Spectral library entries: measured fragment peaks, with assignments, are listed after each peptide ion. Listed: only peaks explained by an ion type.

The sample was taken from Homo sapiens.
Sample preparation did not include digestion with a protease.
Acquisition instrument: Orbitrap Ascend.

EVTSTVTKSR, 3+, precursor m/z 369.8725
x=175.119 y=41 y1
x=201.124 y=28 a2
x=262.152 y=14 y2
x=337.204 y=22 y6-H2O++
x=431.243 y=9 y8-H2O++
x=491.295 y=100 y4
x=590.363 y=57 y5
x=691.410 y=76 y6
x=778.438 y=94 y7
x=879.488 y=60 y8
Probability: 99%

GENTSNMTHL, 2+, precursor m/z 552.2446
x=110.072 y=27 imm(H)
x=132.102 y=14 y1
x=159.076 y=48 a2
x=187.072 y=32 b2
x=269.161 y=55 y2
x=370.209 y=28 y3
x=450.203 y=16 y8-H2O++
x=501.252 y=19 y4
x=543.731 y=20 precursor-NH3++
x=615.293 y=41 y5
x=702.326 y=100 y6
x=803.375 y=47 y7
x=900.393 y=75 y8-NH3
x=917.417 y=84 y8
Probability: 99%

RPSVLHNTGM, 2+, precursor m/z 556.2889
x=110.071 y=33 imm(H)
x=150.059 y=7 y1
x=185.092 y=5 PS internal
x=188.103 y=6 NT-CO internal
x=198.087 y=5 NT-H2O internal
x=216.098 y=8 NT internal
x=252.110 y=10 HN internal
x=254.162 y=5 b2
x=273.120 y=4 NTG internal
x=394.215 y=4 b7-NH3++
x=453.252 y=18 b8++
x=525.353 y=22 a5
x=542.202 y=6 y5-NH3
x=553.346 y=80 b5
x=559.234 y=6 y5
x=690.404 y=67 b6
x=804.448 y=100 b7
x=887.484 y=24 b8-H2O
x=944.506 y=28 b9-H2O
x=962.520 y=43 b9
Probability: 99%

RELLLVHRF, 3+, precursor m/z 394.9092
x=110.071 y=10 imm(H)
x=120.081 y=57 imm(F)
x=230.127 y=27 y3++
x=279.662 y=13 y4++
x=286.151 y=14 b2
x=294.168 y=9 HR internal
x=322.188 y=7 y2
x=371.241 y=16 a3
x=399.236 y=60 b3
x=459.247 y=87 y3
x=484.324 y=28 a4
x=512.319 y=100 b4
x=558.314 y=84 y4
x=597.409 y=34 a5
x=625.402 y=54 b5
x=671.400 y=26 y5
Probability: 99%

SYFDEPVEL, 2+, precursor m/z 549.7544
x=120.081 y=63 imm(F)
x=132.102 y=39 y1
x=136.076 y=54 imm(Y)
x=223.108 y=79 a2
x=243.134 y=100 y2-H2O
x=251.103 y=15 b2
x=261.145 y=7 y2
x=326.171 y=31 EPV internal
x=342.129 y=11 DEP internal
x=392.146 y=11 FDE internal
x=398.170 y=6 b3
x=457.267 y=33 y4
x=489.197 y=9 FDEP internal
x=513.198 y=16 b4
x=614.246 y=7 a5
x=624.231 y=15 b5-H2O
x=642.240 y=30 b5
x=739.293 y=12 b6
x=820.354 y=8 b7-H2O
x=838.357 y=18 b7
x=967.404 y=7 b8
Probability: 99%